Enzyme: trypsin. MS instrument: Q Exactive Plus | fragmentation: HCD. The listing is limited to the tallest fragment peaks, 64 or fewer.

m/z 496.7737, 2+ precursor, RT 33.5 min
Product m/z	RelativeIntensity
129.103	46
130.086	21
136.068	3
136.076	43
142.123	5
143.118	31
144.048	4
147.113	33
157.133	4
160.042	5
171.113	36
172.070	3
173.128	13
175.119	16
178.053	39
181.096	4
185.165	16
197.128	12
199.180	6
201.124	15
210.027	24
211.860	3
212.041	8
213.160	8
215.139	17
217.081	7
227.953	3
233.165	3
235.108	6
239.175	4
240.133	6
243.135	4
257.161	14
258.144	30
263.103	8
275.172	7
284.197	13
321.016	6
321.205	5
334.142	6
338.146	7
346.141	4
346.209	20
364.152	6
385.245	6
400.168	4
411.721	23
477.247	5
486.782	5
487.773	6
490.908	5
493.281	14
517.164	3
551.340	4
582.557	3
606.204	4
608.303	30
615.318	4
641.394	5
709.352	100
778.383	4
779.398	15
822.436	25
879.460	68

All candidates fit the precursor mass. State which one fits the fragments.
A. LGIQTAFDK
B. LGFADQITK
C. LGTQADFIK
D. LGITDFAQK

D fits best.

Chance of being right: 0.99
Assignments:
  147.11 y1 +K
  275.17 y2 +Q
  346.21 y3 +A
  493.28 y4 +F
  608.30 y5 +D
  709.35 y6 +T
  822.44 y7 +I
  411.72 y7^2+
  879.46 y8 +G
  171.11 b2 +LG
  284.20 b3 +I
  385.25 b4 +T
  129.10 y1-H2O
  130.09 y1-NH3
  257.16 y2-H2O
  258.14 y2-NH3
  143.12 a2
  487.77 p-H2O^2+
  197.13 int(IT-H2O)
  215.14 int(IT)
  217.08 int(TD)
  235.11 int(DF-CO)
  263.10 int(DF)
  334.14 int(DFA)
  346.14 int(TDF-H2O)
  364.15 int(TDF)